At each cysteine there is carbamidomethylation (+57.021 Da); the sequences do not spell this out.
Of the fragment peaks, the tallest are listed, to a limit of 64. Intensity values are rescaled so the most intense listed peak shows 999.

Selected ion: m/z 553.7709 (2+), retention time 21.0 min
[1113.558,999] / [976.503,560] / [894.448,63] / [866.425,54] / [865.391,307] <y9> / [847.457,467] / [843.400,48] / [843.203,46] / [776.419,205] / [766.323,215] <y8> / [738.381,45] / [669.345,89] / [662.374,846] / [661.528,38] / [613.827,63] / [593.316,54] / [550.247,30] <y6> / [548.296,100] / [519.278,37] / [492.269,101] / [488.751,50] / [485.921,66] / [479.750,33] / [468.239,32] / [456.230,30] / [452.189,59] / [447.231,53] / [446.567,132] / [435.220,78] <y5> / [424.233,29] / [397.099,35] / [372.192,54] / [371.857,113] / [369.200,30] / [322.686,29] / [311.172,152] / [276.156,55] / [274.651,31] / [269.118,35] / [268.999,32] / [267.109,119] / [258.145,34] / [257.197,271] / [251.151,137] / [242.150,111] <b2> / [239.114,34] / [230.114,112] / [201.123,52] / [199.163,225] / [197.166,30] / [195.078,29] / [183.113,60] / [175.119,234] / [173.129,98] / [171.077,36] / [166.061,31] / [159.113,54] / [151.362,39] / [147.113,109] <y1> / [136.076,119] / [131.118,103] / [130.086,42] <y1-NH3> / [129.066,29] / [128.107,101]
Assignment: LQVSEDSSGGK, probable
Formula: C44H75N13O20
Precursor error: +1.9 ppm
Matched intensity: 12%
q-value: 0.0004
Residues the ladder does not order: L1-Q2, S4-E5, S7-G10

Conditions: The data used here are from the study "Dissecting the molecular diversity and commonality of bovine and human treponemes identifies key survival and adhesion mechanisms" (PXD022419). Experimental condition: organism: Treponema phagedenis; material: cell pellet. The peptides result from digestion with trypsin. The instrument was Q Exactive.